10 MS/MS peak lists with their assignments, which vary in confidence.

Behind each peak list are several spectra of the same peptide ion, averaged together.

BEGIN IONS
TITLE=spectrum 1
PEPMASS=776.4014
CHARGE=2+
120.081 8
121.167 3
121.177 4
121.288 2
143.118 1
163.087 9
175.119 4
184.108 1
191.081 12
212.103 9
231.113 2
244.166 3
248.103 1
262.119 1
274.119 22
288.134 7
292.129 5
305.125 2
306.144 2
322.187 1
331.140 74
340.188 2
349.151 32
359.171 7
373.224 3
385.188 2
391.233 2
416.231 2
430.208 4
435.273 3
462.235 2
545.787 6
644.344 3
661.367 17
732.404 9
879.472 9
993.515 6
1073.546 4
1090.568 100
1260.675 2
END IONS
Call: (carb)-FTGIPNFAPELFR
Match probability: 99%
Chemical formula: C74H106N18O19
Calculated mass: 1550.7882 Da
Taxon: Escherichia coli
Residues whose order the peaks leave open: P9-E10
Fragment matches:
120.081 imm F
163.087 a(1)
175.119 y(1)
184.108 internal PN-CO
191.081 b(1)
212.103 internal PN
262.119 internal NF
274.119 b(2)-H2O
292.129 b(2)
322.187 y(2)
331.140 b(3)-H2O
340.188 internal PEL
349.151 b(3)
359.171 internal PNF
430.208 internal PNFA
435.273 y(3)
462.235 b(4)
545.787 y(9)²⁺
644.344 y(5)-NH3
661.367 y(5)
732.404 y(6)
879.472 y(7)
993.515 y(8)
1073.546 y(9)-NH3
1090.568 y(9)
1260.675 y(11)

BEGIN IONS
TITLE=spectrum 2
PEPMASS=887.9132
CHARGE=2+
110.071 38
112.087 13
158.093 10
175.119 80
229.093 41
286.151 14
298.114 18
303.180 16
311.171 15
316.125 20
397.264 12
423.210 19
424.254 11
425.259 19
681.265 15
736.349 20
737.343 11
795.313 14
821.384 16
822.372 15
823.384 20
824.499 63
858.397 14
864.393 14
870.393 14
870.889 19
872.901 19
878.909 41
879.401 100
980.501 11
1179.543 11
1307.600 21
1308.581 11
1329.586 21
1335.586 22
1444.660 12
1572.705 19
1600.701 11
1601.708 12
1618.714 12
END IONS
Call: NNSLSQEVQNAQHQR, carrying a sodium ion in place of a proton (+21.982 Da) at an undetermined site
Match probability: 90%
Taxon: Escherichia coli
Fragment matches:
110.071 imm H
112.087 imm R-NH3
158.093 y(1)-NH3
175.119 y(1)
229.093 b(2)
286.151 y(2)-NH3
298.114 b(3)-H2O
303.180 y(2)
316.125 b(3)
423.210 y(3)-NH3
736.349 y(6)-NH3
737.343 y(6)-NH3 13C
795.313 b(7)
822.372 y(14)-NH3²⁺
878.909 precursor-H2O²⁺
879.401 precursor-NH3²⁺
980.501 y(8)
1307.600 a(12)
1329.586 y(11)-NH3
1335.586 b(12)
1572.705 a(14)
1600.701 b(14)
1601.708 b(14) 13C

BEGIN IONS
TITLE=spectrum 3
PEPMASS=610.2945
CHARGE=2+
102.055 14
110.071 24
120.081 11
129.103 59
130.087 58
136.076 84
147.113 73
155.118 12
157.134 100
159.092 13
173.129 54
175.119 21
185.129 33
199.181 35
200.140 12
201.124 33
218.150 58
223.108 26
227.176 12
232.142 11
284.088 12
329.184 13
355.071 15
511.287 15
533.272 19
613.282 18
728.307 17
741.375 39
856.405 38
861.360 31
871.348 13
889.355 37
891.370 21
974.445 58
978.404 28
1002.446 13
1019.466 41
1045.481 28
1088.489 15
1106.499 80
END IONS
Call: LSYDTEASIAK + a sodium ion in place of a proton (+21.982 Da) (site open)
Match probability: 99%
Taxon: Escherichia coli
Fragment matches:
129.103 y(1)-H2O
130.087 y(1)-NH3
136.076 imm Y
147.113 y(1)
157.134 internal IA-CO
173.129 a(2)
185.129 internal IA
200.140 y(2)-H2O
201.124 b(2)
218.150 y(2)
741.375 y(7)
856.405 y(8)
861.360 a(8)
871.348 b(8)-H2O
889.355 b(8)
974.445 a(9)
1002.446 b(9)
1019.466 y(9)
1088.489 y(10)-H2O
1106.499 y(10)

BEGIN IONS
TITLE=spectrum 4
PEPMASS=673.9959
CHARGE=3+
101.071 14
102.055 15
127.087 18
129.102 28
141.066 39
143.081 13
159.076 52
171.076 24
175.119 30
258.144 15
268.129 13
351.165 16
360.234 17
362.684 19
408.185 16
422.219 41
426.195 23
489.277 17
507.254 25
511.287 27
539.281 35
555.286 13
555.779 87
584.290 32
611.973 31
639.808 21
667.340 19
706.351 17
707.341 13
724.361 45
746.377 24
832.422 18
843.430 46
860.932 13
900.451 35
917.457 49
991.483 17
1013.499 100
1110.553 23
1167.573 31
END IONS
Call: GEP(diox)GPTGIQGPPGPAGEEGKR
Match probability: 90%
Chemical formula: C84H134N26O32
Calculated mass: 2018.9657 Da
Residues whose order the peaks leave open: G1-E2, P3-P12, A15-E17, G19-K20
Fragment matches:
101.071 imm Q
102.055 imm E
159.076 a(2)
175.119 y(1)
360.234 y(3)
422.219 y(8)²⁺
489.277 y(4)
611.973 y(19)³⁺
746.377 y(7)
843.430 y(8)
900.451 y(9)
917.457 y(19)²⁺

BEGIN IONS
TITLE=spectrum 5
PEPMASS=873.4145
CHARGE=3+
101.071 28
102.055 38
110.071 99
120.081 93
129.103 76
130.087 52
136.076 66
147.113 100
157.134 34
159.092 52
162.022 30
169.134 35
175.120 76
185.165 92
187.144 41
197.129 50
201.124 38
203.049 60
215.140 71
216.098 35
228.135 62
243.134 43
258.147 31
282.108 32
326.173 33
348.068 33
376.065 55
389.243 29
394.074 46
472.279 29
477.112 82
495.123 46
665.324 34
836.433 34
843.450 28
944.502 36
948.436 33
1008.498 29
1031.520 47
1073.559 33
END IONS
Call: NTLLHEQWC(hex)DLLEENSVDAVK
Match probability: 60%
Fragment matches:
101.071 imm Q
102.055 imm E
110.071 imm H
129.103 y(1)-H2O
130.087 y(1)-NH3
147.113 y(1)
159.092 imm W
216.098 b(2)
836.433 b(7)
843.450 y(8)-H2O

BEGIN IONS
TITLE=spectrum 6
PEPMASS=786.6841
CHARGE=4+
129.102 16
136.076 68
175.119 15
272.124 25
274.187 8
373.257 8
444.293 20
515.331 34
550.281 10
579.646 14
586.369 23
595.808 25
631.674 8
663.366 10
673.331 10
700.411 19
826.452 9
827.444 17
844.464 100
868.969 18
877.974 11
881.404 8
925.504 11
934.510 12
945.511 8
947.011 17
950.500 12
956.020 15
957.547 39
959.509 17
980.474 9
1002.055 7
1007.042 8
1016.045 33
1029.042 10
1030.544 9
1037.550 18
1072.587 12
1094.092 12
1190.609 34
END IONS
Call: IPAHMIIIAS(carb)HRPDITTYLLGSNAAAVVR
Match probability: 90%
Chemical formula: C140H231N41O39S
Calculated mass: 3142.7074 Da
Taxon: Escherichia coli
Residues whose order the peaks leave open: I1-M5, I7-T17, G21-S22
Fragment matches:
136.076 imm Y
175.119 y(1)
274.187 y(2)
373.257 y(3)
444.293 y(4)
515.331 y(5)
550.281 b(5)
586.369 y(6)
663.366 b(6)
700.411 y(7)
826.452 y(9)-H2O
827.444 y(9)-NH3
844.464 y(9)
947.011 b(17)-H2O²⁺
956.020 b(17)²⁺
957.547 y(10)
1029.042 b(18)-NH3²⁺
1037.550 b(18)²⁺
1094.092 b(19)²⁺

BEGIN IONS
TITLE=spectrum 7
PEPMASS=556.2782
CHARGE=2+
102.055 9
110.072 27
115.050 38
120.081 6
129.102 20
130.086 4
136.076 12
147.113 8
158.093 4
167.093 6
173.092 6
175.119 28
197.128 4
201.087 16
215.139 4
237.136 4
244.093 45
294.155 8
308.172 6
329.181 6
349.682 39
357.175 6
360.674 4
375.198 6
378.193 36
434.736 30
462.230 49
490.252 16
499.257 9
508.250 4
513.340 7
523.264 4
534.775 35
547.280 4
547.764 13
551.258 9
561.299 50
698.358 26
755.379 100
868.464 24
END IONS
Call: (carb)-AEIGHVSAER
Match probability: 99%
Chemical formula: C45H74N16O17
Calculated mass: 1110.5418 Da
Taxon: Escherichia coli
Residues whose order the peaks leave open: A8-E9
Fragment matches:
102.055 imm E
110.072 imm H
115.050 b(1)
158.093 y(1)-NH3
173.092 internal AE-CO
175.119 y(1)
201.087 internal AE
237.136 internal HV
244.093 b(2)
294.155 internal GHV
308.172 internal IGH
329.181 a(3)
349.682 y(6)²⁺
357.175 b(3)
375.198 y(3)
378.193 y(7)²⁺
434.736 y(8)²⁺
462.230 y(4)
490.252 y(9)-H2O²⁺
499.257 y(9)²⁺
523.264 a(5)
547.764 precursor-NH3²⁺
551.258 b(5)
561.299 y(5)
698.358 y(6)
755.379 y(7)
868.464 y(8)

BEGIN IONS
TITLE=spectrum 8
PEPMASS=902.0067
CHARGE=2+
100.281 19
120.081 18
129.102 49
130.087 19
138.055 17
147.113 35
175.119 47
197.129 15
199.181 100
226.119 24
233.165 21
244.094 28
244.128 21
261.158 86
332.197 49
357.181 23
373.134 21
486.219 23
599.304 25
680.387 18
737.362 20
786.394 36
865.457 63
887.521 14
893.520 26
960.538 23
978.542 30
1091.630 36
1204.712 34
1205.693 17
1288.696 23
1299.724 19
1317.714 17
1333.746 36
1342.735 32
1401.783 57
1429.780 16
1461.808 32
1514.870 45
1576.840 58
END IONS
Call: IIDGAELLIPMAGLINK with a sodium ion in place of a proton (+21.982 Da) (unlocalised)
Match probability: 90%
Taxon: Escherichia coli
Fragment matches:
129.102 y(1)-H2O
130.087 y(1)-NH3
147.113 y(1)
199.181 a(2)
244.094 internal DGA
244.128 y(2)-NH3
261.158 y(2)
357.181 internal IDGA
960.538 b(9)
1333.746 y(12)
1401.783 a(14)
1429.780 b(14)
1461.808 y(14)
1576.840 y(15)

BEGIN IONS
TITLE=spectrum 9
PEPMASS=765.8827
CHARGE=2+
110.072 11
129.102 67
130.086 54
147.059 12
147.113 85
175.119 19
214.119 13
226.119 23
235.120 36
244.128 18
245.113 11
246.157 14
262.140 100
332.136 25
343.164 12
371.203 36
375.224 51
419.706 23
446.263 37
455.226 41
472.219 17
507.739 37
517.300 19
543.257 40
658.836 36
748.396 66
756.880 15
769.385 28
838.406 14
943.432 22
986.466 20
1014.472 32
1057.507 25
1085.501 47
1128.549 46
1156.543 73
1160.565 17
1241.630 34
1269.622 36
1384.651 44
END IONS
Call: VDRPTAEC(pam)AAALDK
Match probability: 99%
Chemical formula: C63H107N19O23S
Calculated mass: 1529.7508 Da
Taxon: Escherichia coli
Residues whose order the peaks leave open: V1-D2, P4-E7
Fragment matches:
129.102 y(1)-H2O
130.086 y(1)-NH3
147.113 y(1)
214.119 internal AAA
244.128 y(2)-H2O
245.113 y(2)-NH3
262.140 y(2)
371.203 b(3)
375.224 y(3)
446.263 y(4)
472.219 b(8)²⁺
507.739 b(9)²⁺
517.300 y(5)
543.257 b(10)²⁺
658.836 y(12)²⁺
756.880 precursor-H2O²⁺
769.385 b(7)
943.432 b(8)
986.466 a(9)
1014.472 b(9)
1057.507 a(10)
1085.501 b(10)
1128.549 a(11)
1156.543 b(11)
1160.565 y(11)
1241.630 a(12)
1269.622 b(12)
1384.651 b(13)

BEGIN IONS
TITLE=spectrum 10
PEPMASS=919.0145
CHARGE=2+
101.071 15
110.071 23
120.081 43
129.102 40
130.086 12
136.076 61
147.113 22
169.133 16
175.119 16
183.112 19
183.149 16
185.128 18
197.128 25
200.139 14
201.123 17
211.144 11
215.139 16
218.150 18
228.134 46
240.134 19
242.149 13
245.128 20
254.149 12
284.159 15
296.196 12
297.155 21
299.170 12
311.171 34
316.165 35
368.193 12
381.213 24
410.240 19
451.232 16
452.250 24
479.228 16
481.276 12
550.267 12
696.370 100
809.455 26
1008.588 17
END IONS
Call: GAVASLTS(carb)VAKLPFAYAK
Match probability: 99%
Chemical formula: C85H137N21O24
Calculated mass: 1836.0145 Da
Taxon: Escherichia coli
Residues whose order the peaks leave open: G1-V3, S5-V9, A10-K11, P13-F14
Fragment matches:
101.071 a(2)
120.081 imm F
129.102 y(1)-H2O
130.086 y(1)-NH3
136.076 imm Y
147.113 y(1)
183.149 internal LP-CO
197.128 internal LT-H2O
200.139 a(3)
201.123 y(2)-NH3
211.144 internal LP
215.139 internal LT
218.150 y(2)
228.134 b(3)
242.149 internal AVA
245.128 internal PF
299.170 b(4)
316.165 internal PFA
368.193 b(5)-H2O
381.213 y(3)
452.250 y(4)
479.228 internal PFAY
481.276 b(6)-H2O
550.267 internal PFAYA
696.370 y(6)
809.455 y(7)
1008.588 y(9)

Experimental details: The sample analysed here came from Escherichia coli. Fragmentation method: HCD.